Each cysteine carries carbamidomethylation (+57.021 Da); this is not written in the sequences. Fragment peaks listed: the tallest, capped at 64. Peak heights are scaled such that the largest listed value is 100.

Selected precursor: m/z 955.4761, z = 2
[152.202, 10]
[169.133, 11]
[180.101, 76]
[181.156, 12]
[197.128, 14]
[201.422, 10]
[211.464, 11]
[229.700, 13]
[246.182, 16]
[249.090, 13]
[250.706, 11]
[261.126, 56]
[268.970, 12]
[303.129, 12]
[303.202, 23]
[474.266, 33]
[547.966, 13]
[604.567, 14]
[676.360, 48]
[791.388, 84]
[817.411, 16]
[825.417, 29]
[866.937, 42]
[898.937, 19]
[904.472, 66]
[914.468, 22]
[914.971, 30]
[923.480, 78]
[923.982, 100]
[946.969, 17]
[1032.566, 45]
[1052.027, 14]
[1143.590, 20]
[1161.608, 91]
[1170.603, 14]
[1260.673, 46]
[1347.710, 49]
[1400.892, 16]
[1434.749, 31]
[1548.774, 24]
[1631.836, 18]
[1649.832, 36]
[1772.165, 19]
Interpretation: IM[Oxidation]TNSSVEKIDTTGNGVK (prob. 99%)
Mods: oxidation on M2
Matched intensity: 75%
Backbone bonds with an ion: 14 of 17
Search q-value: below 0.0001
Source protein: Dihydrolipoyl dehydrogenase (Fjoh_4676, A5FAU2)
Species: Flavobacterium johnsoniae
Measured neutral mass: 1908.938 Da
Fragment matches:
197.13: b2-CH4SO+
246.18: y2+
249.09: internal M[Oxidation]T
261.13: b2+
303.13: internal TNS
303.20: y3+
474.27: y5+
676.36: y7+
791.39: y8+
825.42: y16++
866.94: y17-CH4SO++
898.94: y17++
904.47: y9+
923.48: precursor-CH4SO++
923.98: precursor-CH4SO++ 13C
946.97: precursor-NH3++
1032.57: y10+
1143.59: y11-H2O+
1161.61: y11+
1170.60: b11-CH4SO+
1260.67: y12+
1347.71: y13+
1434.75: y14+
1548.77: y15+
1649.83: y16+

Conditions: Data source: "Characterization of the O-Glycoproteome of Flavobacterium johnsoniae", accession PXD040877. Sample organism: Flavobacterium johnsoniae UW101. Sample conditions: strain: UW101; extract: SDS-PAGE gel bands, trypsin digest. Peptides were produced with trypsin as the protease. Analysis was carried out on Orbitrap Fusion Lumos.